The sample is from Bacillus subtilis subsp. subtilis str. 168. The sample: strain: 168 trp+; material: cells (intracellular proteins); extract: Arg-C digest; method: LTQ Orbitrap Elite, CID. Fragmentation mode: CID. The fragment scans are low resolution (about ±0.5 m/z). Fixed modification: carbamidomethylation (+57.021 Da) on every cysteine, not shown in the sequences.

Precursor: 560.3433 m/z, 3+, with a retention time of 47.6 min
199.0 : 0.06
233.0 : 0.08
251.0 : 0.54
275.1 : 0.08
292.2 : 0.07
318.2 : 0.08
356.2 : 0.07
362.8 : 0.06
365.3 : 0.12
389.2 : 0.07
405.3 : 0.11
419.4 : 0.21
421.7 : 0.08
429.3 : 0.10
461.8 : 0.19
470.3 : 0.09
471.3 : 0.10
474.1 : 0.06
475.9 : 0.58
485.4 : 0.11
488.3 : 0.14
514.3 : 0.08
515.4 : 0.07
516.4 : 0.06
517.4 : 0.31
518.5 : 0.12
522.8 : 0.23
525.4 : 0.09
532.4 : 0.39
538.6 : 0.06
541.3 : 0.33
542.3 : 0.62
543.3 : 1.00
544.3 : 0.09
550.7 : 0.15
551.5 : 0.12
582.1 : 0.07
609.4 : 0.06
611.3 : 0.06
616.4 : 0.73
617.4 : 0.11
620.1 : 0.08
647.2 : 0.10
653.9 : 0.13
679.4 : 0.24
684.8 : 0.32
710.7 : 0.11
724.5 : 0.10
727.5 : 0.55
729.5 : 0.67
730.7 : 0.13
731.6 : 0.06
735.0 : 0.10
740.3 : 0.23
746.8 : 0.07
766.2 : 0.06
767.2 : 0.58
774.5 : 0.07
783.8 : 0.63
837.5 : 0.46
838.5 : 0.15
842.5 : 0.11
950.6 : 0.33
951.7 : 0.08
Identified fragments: 543.3 (y9^2) | 616.4 (y5) | 729.5 (y6) | 783.8 (y13^2) | 475.9 (b8^2) | 767.2 (b13^2) | 837.5 (b7) | 532.4 (b9^2) | 950.6 (b8) | 517.4 (y4) | 522.8 (y13^3) | 419.4 (b7^2) | 838.5 (b7 M+1) | 365.3 (y6^2) | 518.5 (y4 M+1) | 617.4 (y5 M+1) | 710.7 (b12^2) | 842.5 (y7) | 724.5 (b6) | 735.0 (y12^2) | 951.7 (b8 M+1) | 421.7 (y7^2) | 389.2 (y3) | 774.5 (y13-18^2) | 582.1 (b10^2) | 362.8 (b6^2)
Best match: IPIRDELLLVKELQ (0.99)
PTMs: none
Monoisotopic mass: 1678.0029 Da
Mass error: +3.1 ppm
Matched intensity: 57%
Bonds covered: 11 of 13
Protein match: Uncharacterized protein YxbD (yxbD, P46328)
Species: Bacillus subtilis
Measured neutral mass: 1678.008 Da
Residues whose order the peaks leave open: I3-D5